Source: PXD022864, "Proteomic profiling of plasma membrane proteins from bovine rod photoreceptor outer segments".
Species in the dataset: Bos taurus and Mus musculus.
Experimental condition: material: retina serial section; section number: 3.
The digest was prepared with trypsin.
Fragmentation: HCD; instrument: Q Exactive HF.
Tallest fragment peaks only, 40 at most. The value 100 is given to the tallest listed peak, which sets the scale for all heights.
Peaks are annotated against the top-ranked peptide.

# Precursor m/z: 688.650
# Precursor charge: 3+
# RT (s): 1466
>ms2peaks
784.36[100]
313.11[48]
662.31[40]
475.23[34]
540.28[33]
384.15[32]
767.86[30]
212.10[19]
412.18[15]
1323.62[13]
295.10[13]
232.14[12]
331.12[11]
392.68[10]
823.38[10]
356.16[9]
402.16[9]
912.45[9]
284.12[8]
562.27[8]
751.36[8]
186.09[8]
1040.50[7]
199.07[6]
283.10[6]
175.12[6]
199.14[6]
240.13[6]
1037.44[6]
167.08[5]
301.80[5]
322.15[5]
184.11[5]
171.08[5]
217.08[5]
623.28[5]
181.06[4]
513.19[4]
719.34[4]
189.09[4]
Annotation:
175.12  y1
232.14  y2
475.23  y5
784.36  y8
392.68  y8 2+
912.45  y9
1040.50  y10
1323.62  y13
662.31  y13 2+
719.34  y14 2+
767.86  y15 2+
217.08  b2
331.12  b3
402.16  b4
823.38  y16-NH3 2+
199.07  b2-H2O
313.11  b3-H2O
384.15  b4-H2O
513.19  b5-NH3
189.09  a2
184.11  int(PN-CO)
186.09  int(NA)
212.10  int(PN)
284.12  int(PGE)
412.18  int(PGEQ)
540.28  int(PGEQK)
623.28  int(PNPGEQ)
Peptide call: ESNAQPNPGEQKPPDGGEGR
Conf.: near certain
Mods: none
Molecular formula: C83H130N28O34
Explained intensity: 85%
From protein: Cyclic nucleotide-gated channel alpha-3 (Cnga3, Q9JJZ8)
Precursor neutral mass: 2062.928 Da
Stretches of unproven order: E1-S2, P8-E10, P13-D15, G16-E18